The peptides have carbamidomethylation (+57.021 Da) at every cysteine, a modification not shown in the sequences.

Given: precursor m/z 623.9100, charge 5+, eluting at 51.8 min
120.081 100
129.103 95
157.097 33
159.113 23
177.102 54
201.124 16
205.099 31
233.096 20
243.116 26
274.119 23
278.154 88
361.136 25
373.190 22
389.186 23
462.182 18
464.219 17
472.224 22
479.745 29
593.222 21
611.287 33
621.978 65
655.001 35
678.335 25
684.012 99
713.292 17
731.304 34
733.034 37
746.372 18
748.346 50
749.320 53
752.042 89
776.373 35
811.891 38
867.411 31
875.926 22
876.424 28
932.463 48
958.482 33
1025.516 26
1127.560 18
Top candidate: GVMTTGSDIGFSVIQAHDVQNPLHFGEMK
Match confidence: 0.90
PTMs: none
Precursor mass error: +7.5 ppm
Share of listed intensity explained: 85%
Bond coverage: 16 of 28
Source protein: Nuclear pore membrane glycoprotein 210 (NUP210, Q8TEM1)
Residues: 501-529
Taxon: Homo sapiens
Fragment annotation: 120.081 (Imm-F), 129.103 (a2), 157.097 (b2), 177.102 (int GF-28), 205.099 (int GF), 233.096 (int MT), 278.154 (y2), 361.136 (int TGSD), 389.186 (b4), 464.219 (y4), 479.745 (y8^2), 611.287 (y5), 621.978 (y16^3), 655.001 (y17^3), 684.012 (y18^3), 731.304 (b8-18), 733.034 (y19^3), 748.346 (y6), 749.320 (b8), 752.042 (y20^3), 776.373 (y13^2), 811.891 (y14^2), 867.411 (y15-17^2), 875.926 (y15^2), 876.424 (y15^2 isotope), 932.463 (y16^2), 958.482 (y8), 1025.516 (y18^2), 1127.560 (y20^2)

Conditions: The sample derives from Homo sapiens. Protein digestion was performed with trypsin. Frag. method: HCD.